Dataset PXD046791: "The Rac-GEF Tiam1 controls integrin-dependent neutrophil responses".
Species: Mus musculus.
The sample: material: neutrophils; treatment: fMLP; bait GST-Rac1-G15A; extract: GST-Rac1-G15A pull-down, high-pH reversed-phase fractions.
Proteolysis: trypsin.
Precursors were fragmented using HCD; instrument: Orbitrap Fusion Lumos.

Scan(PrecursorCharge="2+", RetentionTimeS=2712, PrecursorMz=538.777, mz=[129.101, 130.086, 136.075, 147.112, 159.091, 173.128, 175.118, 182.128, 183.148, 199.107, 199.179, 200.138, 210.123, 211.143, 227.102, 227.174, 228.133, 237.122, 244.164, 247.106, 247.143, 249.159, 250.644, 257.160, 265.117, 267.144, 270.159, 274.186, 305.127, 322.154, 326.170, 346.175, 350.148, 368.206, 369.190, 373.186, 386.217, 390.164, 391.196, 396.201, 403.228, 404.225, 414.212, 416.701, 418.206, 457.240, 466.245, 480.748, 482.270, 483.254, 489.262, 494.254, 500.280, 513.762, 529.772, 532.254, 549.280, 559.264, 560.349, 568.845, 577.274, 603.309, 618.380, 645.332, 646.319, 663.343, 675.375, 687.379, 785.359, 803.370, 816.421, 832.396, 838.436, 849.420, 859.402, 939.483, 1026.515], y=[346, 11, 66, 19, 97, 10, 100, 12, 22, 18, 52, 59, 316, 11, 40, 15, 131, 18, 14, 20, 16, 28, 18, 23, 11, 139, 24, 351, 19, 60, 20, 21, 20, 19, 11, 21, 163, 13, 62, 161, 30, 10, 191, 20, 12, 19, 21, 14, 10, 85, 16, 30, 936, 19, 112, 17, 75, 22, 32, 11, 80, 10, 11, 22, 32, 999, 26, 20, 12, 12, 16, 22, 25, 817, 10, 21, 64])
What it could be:
  [+27.9949]-AKWYPEVR [fairly high, 90%]
Mods: formylation on the N-terminus; Explained intensity: 80%; Backbone bonds with an ion: 7 of 7; Residues whose order the peaks leave open: none
Interpreted peaks: [(136.08, "immonium Y"), (159.09, "immonium W"), (175.12, "y1+"), (199.11, "internal PE-CO"), (200.14, "a2+"), (210.12, "b2-H2O+"), (227.10, "internal PE"), (228.13, "b2+"), (250.64, "y4++"), (257.16, "y2-NH3+"), (274.19, "y2+"), (322.15, "internal WY-CO"), (326.17, "internal PEV"), (350.15, "internal WY"), (386.22, "a3+"), (390.16, "internal YPE"), (396.20, "b3-H2O+"), (403.23, "y3+"), (414.21, "b3+"), (416.70, "y6-NH3++"), (480.75, "y7-NH3++"), (482.27, "y4-H2O+"), (483.25, "y4-NH3+"), (489.26, "y7++"), (500.28, "y4+"), (529.77, "p-H2O++"), (549.28, "a4+"), (559.26, "b4-H2O+"), (577.27, "b4+"), (645.33, "y5-H2O+"), (646.32, "y5-NH3+"), (663.34, "y5+"), (785.36, "b6-H2O+"), (803.37, "b6+"), (832.40, "y6-NH3+"), (849.42, "y6+")]